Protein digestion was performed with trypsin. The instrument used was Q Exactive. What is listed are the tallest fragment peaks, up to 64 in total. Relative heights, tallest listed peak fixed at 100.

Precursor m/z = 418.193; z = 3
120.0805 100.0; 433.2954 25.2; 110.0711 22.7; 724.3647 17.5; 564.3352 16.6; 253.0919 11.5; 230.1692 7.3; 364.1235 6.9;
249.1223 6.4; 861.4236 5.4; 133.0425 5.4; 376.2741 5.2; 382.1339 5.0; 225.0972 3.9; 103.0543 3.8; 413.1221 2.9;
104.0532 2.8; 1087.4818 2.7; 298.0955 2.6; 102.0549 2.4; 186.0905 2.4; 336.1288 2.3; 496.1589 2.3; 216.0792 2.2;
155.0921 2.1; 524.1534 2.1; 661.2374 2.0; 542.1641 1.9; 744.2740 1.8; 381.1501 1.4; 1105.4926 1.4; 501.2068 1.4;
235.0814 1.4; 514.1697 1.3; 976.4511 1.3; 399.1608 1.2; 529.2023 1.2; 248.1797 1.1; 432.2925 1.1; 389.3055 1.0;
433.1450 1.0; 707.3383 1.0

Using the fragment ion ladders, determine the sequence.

A precursor at m/z 418.193 with charge 3+ means a neutral mass of 1251.557 Da.

y ions in order from the C-terminus, measured from water plus a proton (19.018):
y1 376.2741: +357.2563 = K(+229.16)
y2 433.2954: +57.0213 = G
y3 564.3352: +131.0398 = M
y4 724.3647: +160.0295 = C(+57.02)
y5 861.4236: +137.0589 = H
y6 976.4511: +115.0275 = D
y7 1105.4926: +129.0415 = E
From the final y ion to the whole peptide (MH+): 147.07 = F

Sequence matched: FEDHC(cam)MGK(tmt) (theoretical mass 1251.558 Da).

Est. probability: 0.99
Peak labels: {"102.05": "imm. E", "104.05": "imm. M", "110.07": "imm. H", "120.08": "imm. F", "133.04": "imm. C(cam)", "225.10": "internal-DH-CO", "230.17": "intact tag", "249.12": "a(2)", "253.09": "internal-DH", "298.10": "internal-HC(cam)", "364.12": "internal-EDH-H2O", "376.27": "y(1)", "382.13": "internal-EDH", "413.12": "internal-DHC(cam)", "433.30": "y(2)", "501.21": "a(4)", "529.20": "b(4)", "542.16": "internal-EDHC(cam)", "564.34": "y(3)", "707.34": "y(4)-NH3", "724.36": "y(4)", "861.42": "y(5)", "976.45": "y(6)", "1087.48": "y(7)-H2O", "1105.49": "y(7)"}